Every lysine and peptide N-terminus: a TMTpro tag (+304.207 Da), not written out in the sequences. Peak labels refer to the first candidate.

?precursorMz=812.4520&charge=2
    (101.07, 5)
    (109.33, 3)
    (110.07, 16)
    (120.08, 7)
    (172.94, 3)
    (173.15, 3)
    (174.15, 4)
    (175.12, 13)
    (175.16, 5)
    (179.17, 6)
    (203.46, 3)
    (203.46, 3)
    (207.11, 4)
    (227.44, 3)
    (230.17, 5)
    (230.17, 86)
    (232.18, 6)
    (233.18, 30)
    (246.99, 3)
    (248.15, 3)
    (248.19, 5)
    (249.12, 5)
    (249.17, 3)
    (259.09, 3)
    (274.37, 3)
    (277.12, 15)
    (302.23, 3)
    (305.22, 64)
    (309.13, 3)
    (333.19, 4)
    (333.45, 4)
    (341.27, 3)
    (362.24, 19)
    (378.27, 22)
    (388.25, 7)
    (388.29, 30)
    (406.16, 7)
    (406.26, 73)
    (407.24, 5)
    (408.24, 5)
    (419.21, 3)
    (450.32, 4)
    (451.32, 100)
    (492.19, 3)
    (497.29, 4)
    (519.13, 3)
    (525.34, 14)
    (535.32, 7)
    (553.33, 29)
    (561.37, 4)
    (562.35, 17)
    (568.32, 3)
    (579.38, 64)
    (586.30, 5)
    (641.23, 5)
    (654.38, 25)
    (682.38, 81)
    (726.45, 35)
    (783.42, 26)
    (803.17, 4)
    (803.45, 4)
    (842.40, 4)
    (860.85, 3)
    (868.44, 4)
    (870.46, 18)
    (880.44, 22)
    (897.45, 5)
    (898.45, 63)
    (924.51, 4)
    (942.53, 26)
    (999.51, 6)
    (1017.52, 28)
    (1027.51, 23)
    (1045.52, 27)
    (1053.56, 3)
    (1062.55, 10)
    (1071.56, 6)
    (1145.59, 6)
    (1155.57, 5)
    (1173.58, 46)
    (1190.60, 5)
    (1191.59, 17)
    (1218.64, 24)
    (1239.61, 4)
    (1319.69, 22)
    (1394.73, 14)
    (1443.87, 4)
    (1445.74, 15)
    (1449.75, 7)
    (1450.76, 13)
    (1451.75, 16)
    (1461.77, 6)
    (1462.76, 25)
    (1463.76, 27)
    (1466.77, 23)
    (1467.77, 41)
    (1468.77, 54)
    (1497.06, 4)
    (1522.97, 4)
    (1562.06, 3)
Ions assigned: 451.32 = y1, 579.38 = y2, 726.45 = y3, 942.53 = y5, 1071.56 = y6, 1218.64 = y7, 406.26 = b1, 553.33 = b2, 682.38 = b3, 898.45 = b5, 1045.52 = b6, 1173.58 = b7, 561.37 = y2-H2O, 562.35 = y2-NH3, 924.51 = y5-H2O, 1053.56 = y6-H2O, 535.32 = b2-H2O, 880.44 = b5-H2O, 1027.51 = b6-H2O, 1155.57 = b7-H2O, 378.27 = a1, 525.34 = a2, 654.38 = a3, 870.46 = a5, 1017.52 = a6, 1145.59 = a7, 803.45 = parent-H2O^2, 249.12 = int(FE-CO), 259.09 = int(EE), 277.12 = int(FE), 406.16 = int(FEE), 101.07 = imm Q, 120.08 = imm F, 305.22 = tag ion
Proposed sequence: TFEESFQK
Confidence: near certain, 99%
Modifications: only the fixed ones
Molecular formula: C62[13C]14H116N12[15N]4O22
Intensity explained: 56%
Cleavages seen: 6 of 7
Residues whose order the peaks leave open: E4-S5

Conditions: Sample: Mus musculus. Recorded for this sample: run type: fraction series; material: liver; fraction: 40. Digestion protease: trypsin. Setup: Orbitrap Exploris 480, HCD.